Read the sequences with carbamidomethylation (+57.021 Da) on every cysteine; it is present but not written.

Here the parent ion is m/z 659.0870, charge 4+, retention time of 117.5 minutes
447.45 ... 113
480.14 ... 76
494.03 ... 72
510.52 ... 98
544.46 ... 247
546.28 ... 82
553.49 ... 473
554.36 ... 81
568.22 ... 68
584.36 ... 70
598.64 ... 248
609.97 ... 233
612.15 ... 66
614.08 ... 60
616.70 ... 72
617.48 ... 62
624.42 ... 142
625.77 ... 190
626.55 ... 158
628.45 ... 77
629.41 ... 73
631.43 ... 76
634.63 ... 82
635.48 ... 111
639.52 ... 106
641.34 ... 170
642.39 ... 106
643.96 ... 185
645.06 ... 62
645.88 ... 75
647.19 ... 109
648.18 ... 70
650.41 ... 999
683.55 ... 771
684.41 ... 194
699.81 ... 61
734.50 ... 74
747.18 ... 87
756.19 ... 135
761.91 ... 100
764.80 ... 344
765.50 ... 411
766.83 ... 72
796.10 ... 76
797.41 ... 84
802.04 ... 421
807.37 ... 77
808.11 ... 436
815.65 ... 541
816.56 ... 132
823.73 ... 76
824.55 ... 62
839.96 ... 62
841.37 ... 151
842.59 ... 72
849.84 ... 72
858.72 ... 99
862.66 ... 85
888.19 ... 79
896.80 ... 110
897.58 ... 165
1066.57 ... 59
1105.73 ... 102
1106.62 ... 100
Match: VLIKNDGTYTYFLPDIAYHFDK (99%)
PTMs: none; Elemental formula: C126H181N27O35; Calculated monoisotopic mass: 2632.3213 Da; Backbone bonds with an ion: 7 of 21; Organism: Staphylococcus aureus; Observed mass: 2632.319 Da; Order taken from the database: V1-L2, I3-T8, Y11-F12, L13-D15, I16-Y18, H19-K22
Assignments: [(546.28, "y4"), (447.45, "y7^2 +IAY"), (609.97, "y10^2 +LPD"), (510.52, "y12^3 +YF"), (815.65, "y13^2 +T"), (896.80, "y14^2 +Y"), (808.11, "y20^3"), (841.37, "b8"), (553.49, "b10^2 or y9^2"), (683.55, "y11^2 or b6"), (764.80, "y12^2 or b13^2"), (1105.73, "b10 or y9")]

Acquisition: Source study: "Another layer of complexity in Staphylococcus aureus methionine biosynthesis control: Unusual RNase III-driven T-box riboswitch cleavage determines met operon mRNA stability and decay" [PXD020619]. Sample organism: Staphylococcus aureus subsp. aureus str. Newman. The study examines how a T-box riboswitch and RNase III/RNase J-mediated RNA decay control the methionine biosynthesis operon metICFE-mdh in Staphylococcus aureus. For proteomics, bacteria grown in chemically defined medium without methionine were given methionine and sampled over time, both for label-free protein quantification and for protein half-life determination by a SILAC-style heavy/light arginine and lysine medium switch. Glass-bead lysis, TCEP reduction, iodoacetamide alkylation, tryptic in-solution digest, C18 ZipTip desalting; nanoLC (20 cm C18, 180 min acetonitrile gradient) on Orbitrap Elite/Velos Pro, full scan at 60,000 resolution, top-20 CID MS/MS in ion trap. Experimental condition: strain: Newman; material: cells; medium: chemically defined medium without methionine; treatment: methionine addition after methionine deprivation; dose: 10 mM methionine; time: 240 min after methionine addition; method: Orbitrap Elite, label-free. The proteins had been digested by trypsin. Fragmentation was carried out by CID. The fragment scans are low resolution (about ±0.5 m/z).